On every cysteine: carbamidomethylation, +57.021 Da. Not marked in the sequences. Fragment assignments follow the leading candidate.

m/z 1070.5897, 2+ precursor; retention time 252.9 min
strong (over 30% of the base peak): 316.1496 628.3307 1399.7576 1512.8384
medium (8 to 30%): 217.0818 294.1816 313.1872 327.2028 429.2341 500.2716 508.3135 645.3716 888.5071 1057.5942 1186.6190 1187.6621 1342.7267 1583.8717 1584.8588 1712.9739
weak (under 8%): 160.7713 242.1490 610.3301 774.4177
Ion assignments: 294.1816 = y2 +FK; 508.3135 = y4 +TL; 645.3716 = y5 +H; 774.4177 = y6 +E; 1057.5942 = y9 +GIL; 1342.7267 = y12 +GVE; 1399.7576 = y13 +G; 1512.8384 = y14 +L; 1583.8717 = y15 +A; 217.0818 = b2 +TD; 316.1496 = b3 +V; 429.2341 = b4 +I; 628.3307 = b6 +QA; 242.1490 = int(IQ); 313.1872 = int(IQA); 327.2028 = int(LGGV)
Interpretation: TDVIQALGGVEGILEHTLFK, probability 0.99
Formula: C97H158N24O30 | Theoretical neutral mass: 2139.1576 Da | Intensity explained: 82% | Bonds covered: 12 of 19

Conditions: The proteins had been digested by trypsin. Measurements were performed with Q Exactive as the instrument.